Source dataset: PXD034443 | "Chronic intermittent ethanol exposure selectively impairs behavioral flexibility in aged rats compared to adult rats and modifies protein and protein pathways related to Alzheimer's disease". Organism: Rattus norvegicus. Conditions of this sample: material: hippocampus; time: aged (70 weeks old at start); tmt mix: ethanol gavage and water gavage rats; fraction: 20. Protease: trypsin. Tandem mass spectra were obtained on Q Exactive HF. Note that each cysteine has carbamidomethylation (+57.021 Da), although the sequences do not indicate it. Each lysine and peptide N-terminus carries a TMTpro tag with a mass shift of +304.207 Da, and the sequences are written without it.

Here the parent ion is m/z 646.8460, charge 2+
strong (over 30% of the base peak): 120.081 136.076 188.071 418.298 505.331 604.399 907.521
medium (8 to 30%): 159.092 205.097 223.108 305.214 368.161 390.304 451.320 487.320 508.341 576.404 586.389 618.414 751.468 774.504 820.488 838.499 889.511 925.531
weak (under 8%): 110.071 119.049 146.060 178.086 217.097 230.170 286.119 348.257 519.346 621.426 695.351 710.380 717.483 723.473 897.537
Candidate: ISVFSSYW
Certainty: 99%
Runners-up: none found
Modified residues: only the fixed ones
Formula: C57[13C]7H90N10[15N]2O16
Calculated monoisotopic mass: 1291.6773 Da
Bonds covered: 7 of 7
Precursor neutral mass: 1291.677 Da
Specificity: one end was not made by the enzyme
Assigned peaks: 205.10 y1; 368.16 y2; 418.30 b1; 505.33 b2; 604.40 b3; 751.47 b4; 838.50 b5; 925.53 b6; 487.32 b2-H2O; 586.39 b3-H2O; 820.49 b5-H2O; 907.52 b6-H2O; 390.30 a1; 576.40 a3; 723.47 a4; 897.54 a6; 120.08 immonium F; 136.08 immonium Y; 159.09 immonium W; 305.21 whole tag